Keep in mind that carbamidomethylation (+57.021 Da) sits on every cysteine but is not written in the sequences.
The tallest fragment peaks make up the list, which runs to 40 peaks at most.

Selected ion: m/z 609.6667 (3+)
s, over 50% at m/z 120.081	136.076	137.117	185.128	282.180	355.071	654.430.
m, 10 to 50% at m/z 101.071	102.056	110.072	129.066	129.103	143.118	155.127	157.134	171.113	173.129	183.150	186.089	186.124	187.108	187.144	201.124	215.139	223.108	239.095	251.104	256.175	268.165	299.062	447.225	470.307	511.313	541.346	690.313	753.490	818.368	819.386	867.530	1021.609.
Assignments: 155.127 = y(1) | 256.175 = y(2) | 470.307 = y(4) | 541.346 = y(5) | 654.430 = y(6) | 753.490 = y(7) | 867.530 = y(8) | 201.124 = b(2) | 447.225 = b(4) | 690.313 = b(7) | 818.368 = b(8) | 137.117 = y(1)-18 | 282.180 = b(3)-18 | 173.129 = a(2) | 101.071 = imm. Q | 102.056 = imm. E
Match: ISVM[Oxidation]GGEQAANVLATITK[Label:13C(6)15N(2)]
Probability: 99%
Modifications: oxidation on M4 and a heavy SILAC label on K18 | Elemental formula: C71[13C]6H135N19[15N]2O27S | Theoretical neutral mass: 1825.9699 Da | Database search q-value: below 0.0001 | Precursor neutral mass: 1825.978 Da | Residues whose order the peaks leave open: I1-S2, V3-M4, G5-E7, T15-I16

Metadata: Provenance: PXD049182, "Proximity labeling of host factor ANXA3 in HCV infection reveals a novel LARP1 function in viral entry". Protease for the digest: trypsin. Peptides were fragmented with HCD and the spectra were recorded on Q Exactive.